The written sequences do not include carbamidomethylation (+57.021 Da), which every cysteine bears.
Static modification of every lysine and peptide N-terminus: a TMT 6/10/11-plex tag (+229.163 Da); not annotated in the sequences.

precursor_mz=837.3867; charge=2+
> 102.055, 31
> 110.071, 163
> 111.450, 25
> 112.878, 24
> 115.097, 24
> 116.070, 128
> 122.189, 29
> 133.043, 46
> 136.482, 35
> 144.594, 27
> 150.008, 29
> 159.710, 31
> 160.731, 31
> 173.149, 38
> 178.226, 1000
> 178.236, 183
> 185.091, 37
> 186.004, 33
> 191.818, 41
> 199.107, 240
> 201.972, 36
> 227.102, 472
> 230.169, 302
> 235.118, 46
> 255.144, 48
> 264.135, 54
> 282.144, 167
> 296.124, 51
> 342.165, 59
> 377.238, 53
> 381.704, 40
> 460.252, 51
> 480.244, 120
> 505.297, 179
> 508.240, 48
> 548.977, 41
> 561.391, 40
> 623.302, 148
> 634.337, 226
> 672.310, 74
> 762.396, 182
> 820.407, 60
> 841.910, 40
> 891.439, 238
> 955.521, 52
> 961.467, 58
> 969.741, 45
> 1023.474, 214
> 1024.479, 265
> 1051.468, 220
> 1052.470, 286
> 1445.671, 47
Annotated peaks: y1 +P (116.07); y3 +PE (342.17); y6 +PPS (623.30); b1 +F (377.24); b2 +Q (505.30); b3 +E (634.34); b4 +Q (762.40); b5 +E (891.44); b6 +C (1051.47); y2-H2O (227.10); y5-H2O (508.24); a6 (1023.47); internal-PPS-H2O (264.14); internal-PPS (282.14); imm. E (102.06); imm. C(cam) (133.04); whole tag (230.17); a6+i (1024.48); b6+i (1052.47)
Sequence: FQEQECPPSPEP
How sure: very strong
Other possibilities: none close
PTMs: only the fixed ones
Theoretical neutral mass: 1672.7606 Da
Mass error: -1.0 ppm
Matched intensity: 54%
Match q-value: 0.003
Cleavage: one end was not made by the enzyme

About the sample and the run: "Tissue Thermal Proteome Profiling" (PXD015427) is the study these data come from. The sample under study is from Rattus norvegicus. Proteolytic enzyme: trypsin. The instrument in this experiment was Q Exactive; ions were fragmented by HCD.